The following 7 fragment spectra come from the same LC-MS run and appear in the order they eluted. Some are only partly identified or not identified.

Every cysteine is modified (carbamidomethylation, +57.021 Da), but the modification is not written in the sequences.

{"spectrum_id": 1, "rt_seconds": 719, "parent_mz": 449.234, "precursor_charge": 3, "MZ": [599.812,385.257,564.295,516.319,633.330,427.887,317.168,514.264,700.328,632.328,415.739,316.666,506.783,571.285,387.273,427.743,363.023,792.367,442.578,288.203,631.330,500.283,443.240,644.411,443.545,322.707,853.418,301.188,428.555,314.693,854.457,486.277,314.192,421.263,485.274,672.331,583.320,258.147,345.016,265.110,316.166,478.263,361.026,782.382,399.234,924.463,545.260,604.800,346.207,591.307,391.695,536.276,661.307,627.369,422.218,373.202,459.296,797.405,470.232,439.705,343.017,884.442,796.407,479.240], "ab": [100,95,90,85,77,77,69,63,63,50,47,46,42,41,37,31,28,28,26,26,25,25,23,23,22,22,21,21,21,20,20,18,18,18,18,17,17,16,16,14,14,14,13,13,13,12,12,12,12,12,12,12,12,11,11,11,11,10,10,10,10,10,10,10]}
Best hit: FADGRNPELAQK 99%
Bonds covered: 7 of 11
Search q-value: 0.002
Peaks accounted for: 346.207 is y3; 459.296 is y4; 478.263 is y8(2+); 506.783 is y9(2+); 564.295 is y10(2+); 599.812 is y11(2+); 661.307 is b6; 258.147 is y2-NH3; 591.307 is y11-NH3(2+)

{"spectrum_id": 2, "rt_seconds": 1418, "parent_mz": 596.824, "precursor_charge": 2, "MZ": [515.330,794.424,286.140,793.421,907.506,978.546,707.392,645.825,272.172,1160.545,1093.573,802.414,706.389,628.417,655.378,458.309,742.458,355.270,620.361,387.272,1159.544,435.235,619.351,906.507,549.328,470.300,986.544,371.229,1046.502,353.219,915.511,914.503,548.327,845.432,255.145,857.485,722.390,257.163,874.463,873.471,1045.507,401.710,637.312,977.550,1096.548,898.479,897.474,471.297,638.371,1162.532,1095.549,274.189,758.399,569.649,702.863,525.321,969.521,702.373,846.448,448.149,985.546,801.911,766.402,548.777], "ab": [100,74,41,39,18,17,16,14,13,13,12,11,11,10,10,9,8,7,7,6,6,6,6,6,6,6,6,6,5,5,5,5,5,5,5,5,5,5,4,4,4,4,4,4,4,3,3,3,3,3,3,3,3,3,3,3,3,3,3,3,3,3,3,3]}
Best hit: VDAISSALYPR with an M+1 precursor 50%; VDALSSALYPR with an M+1 precursor 50%
Peaks accounted for, assuming the first: 272.172 is y2; 435.235 is y3; 619.351 is y5; 706.389 is y6; 793.421 is y7; 906.507 is y8; 977.550 is y9; 286.140 is b3; 255.145 is y2-NH3; 707.392 is y6 M+1; 794.424 is y7 M+1; 907.506 is y8 M+1; 978.546 is y9 M+1

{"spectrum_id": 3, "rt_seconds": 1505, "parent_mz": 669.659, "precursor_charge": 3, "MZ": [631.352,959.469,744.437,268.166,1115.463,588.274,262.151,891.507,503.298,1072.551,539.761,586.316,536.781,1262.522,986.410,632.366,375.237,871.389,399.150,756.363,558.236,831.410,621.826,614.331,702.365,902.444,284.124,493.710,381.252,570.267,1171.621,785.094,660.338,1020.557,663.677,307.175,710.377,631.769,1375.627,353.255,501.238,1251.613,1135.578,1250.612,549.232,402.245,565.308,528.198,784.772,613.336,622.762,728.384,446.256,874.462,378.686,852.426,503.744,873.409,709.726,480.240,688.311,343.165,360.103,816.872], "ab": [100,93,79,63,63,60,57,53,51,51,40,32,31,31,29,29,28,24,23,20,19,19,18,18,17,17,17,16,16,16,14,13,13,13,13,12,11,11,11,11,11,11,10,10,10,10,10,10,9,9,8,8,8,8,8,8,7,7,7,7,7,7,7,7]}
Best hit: GRGETSPADDEFLQQLSR with an M+1 precursor 99%
Bonds covered: 12 of 17
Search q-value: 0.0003
Taxon: Myxococcus xanthus
Peaks accounted for: 262.151 is y2; 375.237 is y3; 503.298 is y4; 631.352 is y5; 744.437 is y6; 891.507 is y7; 446.256 is y7(2+); 1020.557 is y8; 1135.578 is y9; 1250.612 is y10; 501.238 is b5; 588.274 is b6; 343.165 is b7(2+); 756.363 is b8; 378.686 is b8(2+); 871.389 is b9; 986.410 is b10; 493.710 is b10(2+); 1115.463 is b11; 558.236 is b11(2+); 1262.522 is b12; 631.769 is b12(2+); 1375.627 is b13; 688.311 is b13(2+); 613.336 is y5-H2O; 614.331 is y5-NH3; 307.175 is y5-H2O(2+); 570.267 is b6-H2O; 549.232 is b11-H2O(2+); 622.762 is b12-H2O(2+); 284.124 is int. PAD; 360.103 is int. DDE; 399.150 is int. PADD; 528.198 is int. PADDE; 1251.613 is y10 M+1

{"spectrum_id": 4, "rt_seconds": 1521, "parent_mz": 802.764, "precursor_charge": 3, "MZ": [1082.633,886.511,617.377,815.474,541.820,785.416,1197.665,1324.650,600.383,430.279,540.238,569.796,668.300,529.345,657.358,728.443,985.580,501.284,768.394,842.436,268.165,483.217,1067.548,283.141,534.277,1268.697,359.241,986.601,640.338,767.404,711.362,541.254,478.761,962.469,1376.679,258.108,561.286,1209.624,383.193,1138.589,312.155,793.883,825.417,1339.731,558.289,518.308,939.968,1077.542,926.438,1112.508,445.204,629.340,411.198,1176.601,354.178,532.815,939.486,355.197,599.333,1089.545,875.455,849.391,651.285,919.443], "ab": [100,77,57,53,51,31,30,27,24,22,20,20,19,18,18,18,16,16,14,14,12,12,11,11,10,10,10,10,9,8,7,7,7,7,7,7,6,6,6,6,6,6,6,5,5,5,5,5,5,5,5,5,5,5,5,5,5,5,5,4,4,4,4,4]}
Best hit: LVGSSNVQGPQAADPVASQAVAIAR 99%
Bonds covered: 17 of 24
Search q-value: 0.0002
Taxon: Myxococcus xanthus
Peaks accounted for: 359.241 is y3; 430.279 is y4; 529.345 is y5; 600.383 is y6; 728.443 is y7; 815.474 is y8; 886.511 is y9; 985.580 is y10; 1082.633 is y11; 541.820 is y11(2+); 1197.665 is y12; 599.333 is y12(2+); 1268.697 is y13; 1339.731 is y14; 558.289 is b6; 657.358 is b7; 785.416 is b8; 842.436 is b9; 939.486 is b10; 1067.548 is b11; 1138.589 is b12; 1209.624 is b13; 1324.650 is b14; 532.815 is y11-H2O(2+); 767.404 is b8-H2O; 768.394 is b8-NH3; 825.417 is b9-NH3; 258.108 is int. AAD; 268.165 is int. PVA; 283.141 is int. QGP; 312.155 is int. DPV; 354.178 is int. GPQA; 355.197 is int. PVAS; 383.193 is int. ADPV; 411.198 is int. QGPQ; 483.217 is int. PQAAD

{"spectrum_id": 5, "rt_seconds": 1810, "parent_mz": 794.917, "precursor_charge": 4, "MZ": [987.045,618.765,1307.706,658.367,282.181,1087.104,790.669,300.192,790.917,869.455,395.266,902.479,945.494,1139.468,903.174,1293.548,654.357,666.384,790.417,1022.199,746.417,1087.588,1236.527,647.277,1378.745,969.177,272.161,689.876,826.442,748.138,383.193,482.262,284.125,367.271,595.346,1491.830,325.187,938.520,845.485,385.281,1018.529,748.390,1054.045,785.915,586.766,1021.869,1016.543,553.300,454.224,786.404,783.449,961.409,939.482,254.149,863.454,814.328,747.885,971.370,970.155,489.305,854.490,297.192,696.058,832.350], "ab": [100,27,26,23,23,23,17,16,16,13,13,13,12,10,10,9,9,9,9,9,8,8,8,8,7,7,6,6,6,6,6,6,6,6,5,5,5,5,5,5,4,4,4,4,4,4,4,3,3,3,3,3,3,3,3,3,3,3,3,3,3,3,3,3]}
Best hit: LGTAEVESALVAHETVAEAAVVGRPDDLKGTA 90%
Bonds covered: 9 of 31
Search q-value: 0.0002
Taxon: Myxococcus xanthus
Peaks accounted for: 489.305 is y5; 1018.529 is y20(2+); 1054.045 is y21(2+); 826.442 is y25(3+); 869.455 is y26(3+); 902.479 is y27(3+); 945.494 is y28(3+); 969.177 is y29(3+); 1021.869 is y31(3+); 272.161 is b3; 254.149 is b3-H2O; 325.187 is b4-H2O; 553.300 is b6-H2O; 790.417 is parent-H2O(4+); 790.669 is parent-NH3(4+); 790.917 is parent-NH3(4+) M+1; 1022.199 is y31(3+) M+1

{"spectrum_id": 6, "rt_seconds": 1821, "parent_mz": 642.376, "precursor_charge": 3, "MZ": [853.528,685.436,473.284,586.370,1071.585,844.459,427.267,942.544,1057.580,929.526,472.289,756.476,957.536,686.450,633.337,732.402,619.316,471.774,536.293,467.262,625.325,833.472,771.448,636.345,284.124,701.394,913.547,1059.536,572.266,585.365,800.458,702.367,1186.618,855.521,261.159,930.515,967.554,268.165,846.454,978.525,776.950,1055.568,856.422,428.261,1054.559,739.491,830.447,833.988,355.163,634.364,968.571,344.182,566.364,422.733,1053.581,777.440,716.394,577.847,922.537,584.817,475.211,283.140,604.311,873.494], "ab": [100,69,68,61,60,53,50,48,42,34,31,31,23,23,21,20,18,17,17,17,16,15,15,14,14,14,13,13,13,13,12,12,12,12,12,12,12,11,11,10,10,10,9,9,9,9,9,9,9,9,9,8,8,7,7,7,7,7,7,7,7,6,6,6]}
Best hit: AAVKPVYDLNPAVLGQLR with an M+1 precursor 90%
Bonds covered: 8 of 17
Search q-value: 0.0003
Taxon: Myxococcus xanthus
Peaks accounted for: 473.284 is y4; 586.370 is y5; 685.436 is y6; 756.476 is y7; 853.528 is y8; 427.267 is y8(2+); 967.554 is y9; 566.364 is b6; 844.459 is b8; 422.733 is b8(2+); 957.536 is b9; 1071.585 is b10; 536.293 is b10(2+); 584.817 is b11(2+); 833.472 is y15-NH3(2+); 1053.581 is b10-H2O; 1054.559 is b10-NH3; 268.165 is int. PAV; 283.140 is int. NPA; 1055.568 is b10-NH3 M+1

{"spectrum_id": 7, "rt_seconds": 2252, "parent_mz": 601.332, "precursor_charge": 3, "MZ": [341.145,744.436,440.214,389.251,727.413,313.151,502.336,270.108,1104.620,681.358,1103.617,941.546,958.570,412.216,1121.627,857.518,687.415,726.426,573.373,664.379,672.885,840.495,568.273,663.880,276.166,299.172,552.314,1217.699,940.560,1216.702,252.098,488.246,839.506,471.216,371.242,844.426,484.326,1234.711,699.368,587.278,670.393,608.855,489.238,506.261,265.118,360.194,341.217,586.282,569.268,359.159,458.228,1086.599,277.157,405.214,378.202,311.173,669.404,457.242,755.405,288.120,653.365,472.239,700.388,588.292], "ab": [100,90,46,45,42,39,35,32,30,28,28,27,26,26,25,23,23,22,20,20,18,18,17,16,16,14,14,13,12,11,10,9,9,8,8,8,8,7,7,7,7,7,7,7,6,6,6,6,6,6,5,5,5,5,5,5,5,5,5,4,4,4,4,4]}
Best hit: ESAAVQIYT[-18.0106]LGNALLTR 85%
Bonds covered: 13 of 16
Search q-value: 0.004
Taxon: Myxococcus xanthus
Peaks accounted for: 276.166 is y2; 389.251 is y3; 502.336 is y4; 573.373 is y5; 687.415 is y6; 744.436 is y7; 857.518 is y8; 940.560 is y9; 1103.617 is y10; 552.314 is y10(2+); 1216.702 is y11; 608.855 is y11(2+); 672.885 is y12(2+); 288.120 is b3; 359.159 is b4; 458.228 is b5; 586.282 is b6; 699.368 is b7; 371.242 is y3-H2O; 484.326 is y4-H2O; 669.404 is y6-H2O; 670.393 is y6-NH3; 726.426 is y7-H2O; 727.413 is y7-NH3; 839.506 is y8-H2O; 840.495 is y8-NH3; 1086.599 is y10-NH3; 663.880 is y12-H2O(2+); 664.379 is y12-NH3(2+); 270.108 is b3-H2O; 341.145 is b4-H2O; 440.214 is b5-H2O; 568.273 is b6-H2O; 681.358 is b7-H2O; 844.426 is b8-H2O; 277.157 is int. IY; 299.172 is int. AVQ; 341.217 is int. VQI; 360.194 is int. IYT[-18.0106]; 405.214 is int. QIY; 1104.620 is y10 M+1; 1217.699 is y11 M+1

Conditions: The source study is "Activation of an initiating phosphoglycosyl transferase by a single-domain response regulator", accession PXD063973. Species of origin: Myxococcus xanthus DK 1622. Sample conditions: strain: DK1622 background; material: cells. Proteolytic enzyme: trypsin. MS2 spectra: HCD, acquired on Orbitrap Exploris 480.